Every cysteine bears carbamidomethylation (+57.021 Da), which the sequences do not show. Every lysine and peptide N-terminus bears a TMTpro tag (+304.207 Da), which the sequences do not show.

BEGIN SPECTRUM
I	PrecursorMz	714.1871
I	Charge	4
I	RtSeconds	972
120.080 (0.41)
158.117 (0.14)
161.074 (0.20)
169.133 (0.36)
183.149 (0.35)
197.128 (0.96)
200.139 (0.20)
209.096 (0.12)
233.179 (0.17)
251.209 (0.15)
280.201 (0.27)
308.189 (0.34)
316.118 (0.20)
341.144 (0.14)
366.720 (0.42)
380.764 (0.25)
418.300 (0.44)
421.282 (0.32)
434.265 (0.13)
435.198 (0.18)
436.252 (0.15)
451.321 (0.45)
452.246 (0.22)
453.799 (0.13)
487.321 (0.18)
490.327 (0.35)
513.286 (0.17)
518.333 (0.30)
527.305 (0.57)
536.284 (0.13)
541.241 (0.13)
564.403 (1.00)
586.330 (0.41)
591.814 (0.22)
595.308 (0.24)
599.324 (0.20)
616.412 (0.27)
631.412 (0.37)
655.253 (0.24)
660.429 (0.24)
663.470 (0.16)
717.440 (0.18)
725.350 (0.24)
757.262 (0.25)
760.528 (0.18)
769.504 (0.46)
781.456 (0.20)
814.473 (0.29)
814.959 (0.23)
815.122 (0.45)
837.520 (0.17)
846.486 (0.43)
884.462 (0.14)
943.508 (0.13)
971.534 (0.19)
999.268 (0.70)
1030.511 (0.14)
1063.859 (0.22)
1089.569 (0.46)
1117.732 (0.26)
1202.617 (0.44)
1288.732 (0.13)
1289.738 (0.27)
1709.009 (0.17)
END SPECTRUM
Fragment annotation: 451.321 (y(1)); 564.403 (y(2)); 663.470 (y(3)); 760.528 (y(4)); 380.764 (y(4)²⁺); 1117.732 (y(7)); 769.504 (y(11)²⁺); 518.333 (b(2)); 631.412 (b(3)); 814.473 (b(5)-H2O); 943.508 (b(6)-NH3); 490.327 (a(2)); 421.282 (internal-PPII); 120.080 (imm F)
Possible identities:
* NVLNSQNLQPPIIPLFPVIK selected as M+1 [high]
Mods: only the fixed ones
Formula: C122[13C]14H224N28[15N]4O33
Intensity explained: 27%
Bonds covered: 8 of 19
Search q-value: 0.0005
Source protein: Rap guanine nucleotide exchange factor 2 (RAPGEF2, Q9Y4G8)
Organism: Homo sapiens
Observed mass: 2852.719 Da (M+1 peak)
Order not fixed by the main ion series: N1-V2, N4-Q9, P10-I13, P14-F16

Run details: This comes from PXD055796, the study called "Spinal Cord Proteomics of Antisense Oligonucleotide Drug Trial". The sample was prepared from Homo sapiens. Experimental condition: run type: fraction series; material: spinal cord tissue; extract: high-pH reversed-phase peptide fraction; fraction: 60. The proteins had been digested by trypsin. For these measurements the instrument was Orbitrap Astral and fragmentation was done by HCD.